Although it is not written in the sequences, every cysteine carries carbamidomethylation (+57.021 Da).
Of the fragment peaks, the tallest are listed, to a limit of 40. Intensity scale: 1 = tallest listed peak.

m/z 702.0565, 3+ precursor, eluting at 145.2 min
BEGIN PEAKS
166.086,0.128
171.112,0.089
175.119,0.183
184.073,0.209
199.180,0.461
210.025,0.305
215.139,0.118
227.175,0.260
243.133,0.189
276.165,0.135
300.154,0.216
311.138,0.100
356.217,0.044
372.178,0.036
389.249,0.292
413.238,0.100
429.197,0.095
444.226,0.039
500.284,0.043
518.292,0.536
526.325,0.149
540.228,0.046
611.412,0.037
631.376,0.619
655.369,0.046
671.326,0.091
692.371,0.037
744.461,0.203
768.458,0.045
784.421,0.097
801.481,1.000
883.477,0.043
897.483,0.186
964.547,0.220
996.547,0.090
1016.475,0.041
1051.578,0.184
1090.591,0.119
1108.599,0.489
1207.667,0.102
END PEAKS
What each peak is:
y7: 801.481
y5: 631.376
y4: 518.292
y10: 1108.599
a2: 199.180
y3: 389.249
b2: 227.175
y8: 964.547
int. IEG: 300.154
y6: 744.461
int. IE: 243.133
b8: 897.483
y9: 1051.578
y1: 175.119
b5: 526.325
y2: 276.165
y10-H2O: 1090.591
int. LT: 215.139
y11: 1207.667
int. IIEG: 413.238
int. EGLE: 429.197
int. GL: 171.112
int. IIE: 356.217
y4-H2O: 500.284
int. LEE: 372.178
Top candidate: LIIEGLEEVGSYGLLELTR
Probability correct: 0.99
Not ruled out: none
Modified residues: none; Chemical formula: C95H158N22O31; Calculated mass: 2103.1463 Da; Matched intensity: 82%; Protein: Beta-Ala-His dipeptidase (CNDP1, B5X118); Position in protein: 158-176; Measured neutral mass: 2103.148 Da; Order not shown by the fragments: I3-G5, L6-E8

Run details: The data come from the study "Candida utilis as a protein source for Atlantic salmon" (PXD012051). Sample: Salmo salar. Recorded for this sample: material: blood plasma. The peptides result from digestion with trypsin. The mass spectrometer was Q Exactive.